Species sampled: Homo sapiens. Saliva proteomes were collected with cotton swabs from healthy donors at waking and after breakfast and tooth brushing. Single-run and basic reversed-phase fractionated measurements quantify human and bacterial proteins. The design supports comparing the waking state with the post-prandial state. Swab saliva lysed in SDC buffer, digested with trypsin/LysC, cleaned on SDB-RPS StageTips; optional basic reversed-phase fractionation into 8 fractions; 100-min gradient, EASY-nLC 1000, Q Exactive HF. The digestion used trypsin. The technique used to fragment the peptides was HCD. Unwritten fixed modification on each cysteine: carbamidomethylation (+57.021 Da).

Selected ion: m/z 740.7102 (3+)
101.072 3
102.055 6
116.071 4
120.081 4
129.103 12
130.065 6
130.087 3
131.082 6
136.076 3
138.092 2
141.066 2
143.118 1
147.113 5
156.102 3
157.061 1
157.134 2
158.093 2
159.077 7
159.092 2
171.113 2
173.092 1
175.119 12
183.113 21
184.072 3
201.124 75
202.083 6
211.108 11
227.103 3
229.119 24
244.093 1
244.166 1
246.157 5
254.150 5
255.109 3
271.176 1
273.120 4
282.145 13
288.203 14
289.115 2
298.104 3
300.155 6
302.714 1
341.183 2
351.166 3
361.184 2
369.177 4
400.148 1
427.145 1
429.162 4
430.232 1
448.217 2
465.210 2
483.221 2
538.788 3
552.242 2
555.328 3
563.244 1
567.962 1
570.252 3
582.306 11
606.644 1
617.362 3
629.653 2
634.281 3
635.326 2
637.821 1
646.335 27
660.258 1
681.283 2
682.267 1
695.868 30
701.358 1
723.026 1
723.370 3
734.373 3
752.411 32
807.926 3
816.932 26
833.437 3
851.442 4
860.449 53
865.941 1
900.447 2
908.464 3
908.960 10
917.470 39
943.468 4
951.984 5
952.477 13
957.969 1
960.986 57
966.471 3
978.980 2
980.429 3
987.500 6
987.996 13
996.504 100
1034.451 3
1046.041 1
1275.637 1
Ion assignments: 175.12 is y1 +R, 288.20 is y2 +L, 617.36 is y5 +VTE, 833.44 is y7 +SE, 538.79 is y9(2+) +SR, 582.31 is y10(2+) +S, 646.34 is y11(2+) +Q, 695.87 is y12(2+) +V, 752.41 is y13(2+) +L, 816.93 is y14(2+) +E, 860.45 is y15(2+) +S, 917.47 is y16(2+) +N, 960.99 is y17(2+) +S, 996.50 is y18(2+) +A, 1046.04 is y19(2+) +V, 229.12 is b2 +EV, 300.16 is b3 +A, 158.09 is y1-NH3, 271.18 is y2-NH3, 637.82 is y11-NH3(2+), 807.93 is y14-H2O(2+), 851.44 is y15-H2O(2+), 908.46 is y16-H2O(2+), 908.96 is y16-NH3(2+), 951.98 is y17-H2O(2+), 952.48 is y17-NH3(2+), 987.50 is y18-H2O(2+), 988.00 is y18-NH3(2+), 211.11 is b2-H2O, 282.15 is b3-H2O, 369.18 is b4-H2O, 483.22 is b5-H2O, 570.25 is b6-H2O, 102.06 is a1, 201.12 is a2, 131.08 is int(AS-CO), 141.07 is int(AS-H2O), 143.12 is int(VA-CO), 159.08 is int(AS), 171.11 is int(VA), 184.07 is int(SN-H2O), 202.08 is int(SN), 255.11 is int(ASN-H2O), 273.12 is int(ASN), 289.12 is int(SNS), 101.07 is immonium Q
First choice: EVASNSELVQSSRSEVTELR [0.99]
Theoretical neutral mass: 2219.1030 Da | Precursor error: +2.6 ppm | Explained intensity: 81% | Protein's organism: Homo sapiens | Measured neutral mass: 2219.109 Da | Order taken from the database: S12-R13, S14-E15, V16-E18